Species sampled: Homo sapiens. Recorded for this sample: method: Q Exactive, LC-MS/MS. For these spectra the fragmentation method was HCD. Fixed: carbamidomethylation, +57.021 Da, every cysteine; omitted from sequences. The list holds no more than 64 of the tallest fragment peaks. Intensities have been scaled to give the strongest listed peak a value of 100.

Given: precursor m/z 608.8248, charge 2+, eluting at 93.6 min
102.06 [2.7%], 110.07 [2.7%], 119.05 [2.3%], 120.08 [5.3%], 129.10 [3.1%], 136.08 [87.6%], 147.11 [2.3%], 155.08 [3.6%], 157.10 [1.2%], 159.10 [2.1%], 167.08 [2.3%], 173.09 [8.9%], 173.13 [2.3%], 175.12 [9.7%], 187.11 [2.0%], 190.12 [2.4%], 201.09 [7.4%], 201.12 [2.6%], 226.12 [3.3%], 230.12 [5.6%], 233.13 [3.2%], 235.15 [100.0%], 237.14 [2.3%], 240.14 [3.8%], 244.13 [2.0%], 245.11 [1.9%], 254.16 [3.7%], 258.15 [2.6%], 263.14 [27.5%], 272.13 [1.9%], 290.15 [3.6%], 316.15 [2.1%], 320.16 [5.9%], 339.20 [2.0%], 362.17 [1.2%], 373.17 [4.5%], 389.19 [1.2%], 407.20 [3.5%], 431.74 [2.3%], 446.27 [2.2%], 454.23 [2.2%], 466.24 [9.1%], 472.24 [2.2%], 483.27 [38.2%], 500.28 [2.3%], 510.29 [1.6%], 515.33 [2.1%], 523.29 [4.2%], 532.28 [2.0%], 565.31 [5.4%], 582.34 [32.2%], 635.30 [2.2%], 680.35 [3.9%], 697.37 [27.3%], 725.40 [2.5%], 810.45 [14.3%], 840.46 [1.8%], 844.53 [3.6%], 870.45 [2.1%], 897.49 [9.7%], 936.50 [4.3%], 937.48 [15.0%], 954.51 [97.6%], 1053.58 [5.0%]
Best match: YVGSLDVPRPN
Posterior probability: 99%
Close rivals: none
Elemental formula: C54H85N15O17
Monoisotopic mass: 1215.6248 Da
Matched intensity: 84%
Bond coverage: 8 of 10
From protein: Carboxyl-terminal PDZ ligand of neuronal nitric oxide synthase protein (NOS1AP, O75052)
Protein positions: 36-46
Protein's organism: Homo sapiens
Residues the ladder does not order: P8-R9, P10-N11
Matched peaks: 230.12 = y2 | 483.27 = y4 | 582.34 = y5 | 697.37 = y6 | 810.45 = y7 | 897.49 = y8 | 954.51 = y9 | 1053.58 = y10 | 263.14 = b2 | 320.16 = b3 | 407.20 = b4 | 466.24 = y4-NH3 | 565.31 = y5-NH3 | 680.35 = y6-NH3 | 936.50 = y9-H2O | 937.48 = y9-NH3 | 389.19 = b4-H2O | 235.15 = a2 | 129.10 = int(VG-CO) | 157.10 = int(VG) | 173.13 = int(SL-CO) | 201.12 = int(SL) | 226.12 = int(VGS-H2O) | 240.14 = int(GSL-H2O) | 244.13 = int(VGS) | 254.16 = int(PR) | 258.15 = int(GSL) | 316.15 = int(SLD) | 373.17 = int(GSLD) | 136.08 = imm(Y)